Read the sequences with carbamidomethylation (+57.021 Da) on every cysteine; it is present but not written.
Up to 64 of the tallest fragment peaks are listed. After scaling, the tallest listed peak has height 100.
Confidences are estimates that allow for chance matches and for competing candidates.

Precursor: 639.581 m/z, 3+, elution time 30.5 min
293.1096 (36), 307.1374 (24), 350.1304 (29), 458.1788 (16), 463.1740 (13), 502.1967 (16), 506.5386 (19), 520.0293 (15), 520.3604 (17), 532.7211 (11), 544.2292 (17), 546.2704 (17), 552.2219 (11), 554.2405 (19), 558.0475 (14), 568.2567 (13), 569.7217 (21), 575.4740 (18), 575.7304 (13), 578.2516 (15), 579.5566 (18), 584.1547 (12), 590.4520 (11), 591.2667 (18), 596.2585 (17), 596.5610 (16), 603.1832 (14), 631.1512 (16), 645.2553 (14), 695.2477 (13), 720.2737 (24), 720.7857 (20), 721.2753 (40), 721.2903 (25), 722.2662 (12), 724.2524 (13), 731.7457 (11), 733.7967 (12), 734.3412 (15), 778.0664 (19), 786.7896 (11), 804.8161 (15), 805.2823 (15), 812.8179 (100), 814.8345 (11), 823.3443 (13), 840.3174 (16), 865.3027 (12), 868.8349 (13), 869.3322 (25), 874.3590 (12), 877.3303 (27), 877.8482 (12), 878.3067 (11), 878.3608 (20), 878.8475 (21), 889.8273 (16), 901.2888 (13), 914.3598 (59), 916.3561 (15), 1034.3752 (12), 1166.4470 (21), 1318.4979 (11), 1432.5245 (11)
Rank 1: YEGQSWHDYCFHCK, 99%
Mods: only the fixed ones | Formula: C85H109N23O25S2 | Calculated mass: 1915.7406 Da | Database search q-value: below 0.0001 | Neutral mass: 1915.721 Da | Order not fixed by the main ion series: S5-D8, F11-H12, C13-K14
What each peak is: y2+ +CK = 307.1374; y4+ +FH = 591.2667; y6+ +YC = 914.3598; y10++ = 720.2737; y12++ +GQ = 812.8179; y13++ +E = 877.3303; b2+ +YE = 293.1096; b3+ +G = 350.1304; b8++ = 502.1967; b9+ +Y = 1166.4470; y13-NH3++ = 868.8349; y13-NH3++ M+1 = 869.3322

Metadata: Recorded for this sample: organism: Macaca fascicularis; material: sperm. Proteins were subjected to digestion with trypsin. Note that the instrument was timsTOF Pro.